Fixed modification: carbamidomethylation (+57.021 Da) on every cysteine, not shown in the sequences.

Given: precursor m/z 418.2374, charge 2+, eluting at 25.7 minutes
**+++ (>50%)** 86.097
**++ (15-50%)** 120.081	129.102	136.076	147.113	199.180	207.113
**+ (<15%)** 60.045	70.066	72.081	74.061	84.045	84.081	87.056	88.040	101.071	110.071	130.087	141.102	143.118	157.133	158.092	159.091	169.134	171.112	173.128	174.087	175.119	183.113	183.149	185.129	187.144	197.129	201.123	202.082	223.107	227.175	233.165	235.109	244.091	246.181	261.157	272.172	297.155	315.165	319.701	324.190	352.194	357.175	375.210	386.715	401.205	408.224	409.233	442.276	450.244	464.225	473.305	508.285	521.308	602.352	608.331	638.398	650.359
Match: NSLIFNK
Est. probability: 98%
PTMs: none
Monoisotopic mass: 834.4600 Da
Explained intensity: 43%
Cleavages seen: 5 of 6
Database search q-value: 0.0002
Protein match: N-sulfoglucosamine sulfohydrolase (PSYICH_LOCUS7952, A0A9P0CWP3)
Organism: Psylliodes chrysocephalus
Order not shown by the fragments: N1-S2
Fragment assignments: 147.113 y(1) +K, 261.157 y(2) +N, 408.224 y(3) +F, 521.308 y(4) +I, 202.082 b(2) +NS, 315.165 b(3) +L, 129.102 y(1)-H2O, 130.087 y(1)-NH3, 297.155 b(3)-H2O, 87.056 a(1), 174.087 a(2), 409.233 p-H2O^2, 60.045 S immonium, 84.081 K-NH3 immonium, 86.097 L/I immonium, 120.081 F immonium

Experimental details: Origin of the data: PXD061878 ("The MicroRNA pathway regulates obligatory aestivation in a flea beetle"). The material is from Psylliodes chrysocephalus. Conditions of this sample: material: whole body, adult females (pool of 4). Protease: trypsin. Acquired on Q Exactive with HCD.